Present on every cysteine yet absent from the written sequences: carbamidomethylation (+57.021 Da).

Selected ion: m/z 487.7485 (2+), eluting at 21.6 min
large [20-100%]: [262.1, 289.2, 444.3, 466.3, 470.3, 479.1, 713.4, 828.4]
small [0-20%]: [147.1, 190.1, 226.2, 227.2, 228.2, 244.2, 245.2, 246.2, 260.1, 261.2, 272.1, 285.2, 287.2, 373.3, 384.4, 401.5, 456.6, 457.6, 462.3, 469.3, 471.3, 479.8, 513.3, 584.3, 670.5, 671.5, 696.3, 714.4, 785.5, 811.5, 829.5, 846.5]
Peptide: [Carbamyl]-AIREAEDK, 0.85 or anything else, 0.15
Monoisotopic mass: 973.4829 Da; Mass error: -0.4 ppm; Matched intensity: 46%; From protein: 5-amino-6-(5-phospho-D-ribitylamino)uracil phosphatase YcsE (ycsE, P42962); Protein positions: 35-42; Taxon: Bacillus subtilis; Order taken from the database: A1-R3
Identified fragments: 147.1 -> y1, 244.2 -> y2-H2O, 262.1 -> y2, 287.2 -> y5-H2O++, 373.3 -> y3-H2O, 384.4 -> b3, 462.3 -> y4, 479.1 -> prec-H2O++, 513.3 -> b4, 584.3 -> b5, 696.3 -> b6-NH3, 713.4 -> b6, 714.4 -> b6 isotope, 811.5 -> b7-NH3, 828.4 -> b7, 829.5 -> b7 isotope

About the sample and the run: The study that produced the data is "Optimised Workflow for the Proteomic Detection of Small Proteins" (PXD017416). The sample was obtained from Bacillus subtilis subsp. subtilis str. 168. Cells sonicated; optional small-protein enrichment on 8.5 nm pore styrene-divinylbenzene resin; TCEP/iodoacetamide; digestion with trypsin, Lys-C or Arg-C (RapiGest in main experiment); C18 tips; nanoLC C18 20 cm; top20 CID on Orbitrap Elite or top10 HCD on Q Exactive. Conditions of this sample: strain: 168 trp+; material: cells; extract: Lys-C digest; method: LTQ Orbitrap Elite, CID. The peptides result from digestion with trypsin. Spectra were acquired by CID fragmentation. Fragment m/z values are accurate only to about 0.5.